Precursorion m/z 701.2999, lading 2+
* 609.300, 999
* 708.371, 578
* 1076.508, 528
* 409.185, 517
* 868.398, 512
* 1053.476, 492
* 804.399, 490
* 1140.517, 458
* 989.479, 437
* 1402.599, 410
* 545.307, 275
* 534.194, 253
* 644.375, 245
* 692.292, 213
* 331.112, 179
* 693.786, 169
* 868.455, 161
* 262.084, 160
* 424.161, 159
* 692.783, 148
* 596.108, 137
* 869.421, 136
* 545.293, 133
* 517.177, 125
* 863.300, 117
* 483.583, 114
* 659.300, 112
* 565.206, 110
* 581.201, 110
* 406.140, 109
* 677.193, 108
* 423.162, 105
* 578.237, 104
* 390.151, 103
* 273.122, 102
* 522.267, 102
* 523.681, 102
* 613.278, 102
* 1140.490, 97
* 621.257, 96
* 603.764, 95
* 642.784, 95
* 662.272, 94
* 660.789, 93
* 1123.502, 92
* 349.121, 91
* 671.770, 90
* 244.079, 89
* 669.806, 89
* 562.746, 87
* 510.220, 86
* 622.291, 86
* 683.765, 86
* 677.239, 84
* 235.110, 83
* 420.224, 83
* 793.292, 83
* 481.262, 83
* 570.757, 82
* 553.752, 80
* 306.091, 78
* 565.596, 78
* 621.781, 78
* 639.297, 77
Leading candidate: C(cam)TSGQC(cam)VSISM(ox)R
Match confidence: 0.99
Formula: C52H92N18O21S3; Theoretical neutral mass: 1400.5847 Da; Share of listed intensity explained: 58%; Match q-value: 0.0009; Stretches of unproven order: C1-T2, S10-R12
Fragment matches: 262.084 -> b2 | 349.121 -> b3 | 406.140 -> b4 | 409.185 -> y3 | 522.267 -> y4 | 534.194 -> b5 | 570.757 -> y10^2 | 609.300 -> y5 | 644.375 -> y6-CH4SO | 677.193 -> b6-NH3 | 692.292 -> precursor-H2O^2 | 692.783 -> precursor-NH3^2 | 708.371 -> y6 | 793.292 -> b7 | 804.399 -> y7-CH4SO | 863.300 -> b8-NH3 | 868.398 -> y7 | 989.479 -> y9-CH4SO | 1053.476 -> y9 | 1076.508 -> y10-CH4SO | 1140.517 -> y10

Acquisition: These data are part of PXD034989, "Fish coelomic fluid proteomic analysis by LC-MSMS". Proteolysis was carried out with trypsin. Mass spectrometer used: timsTOF Pro.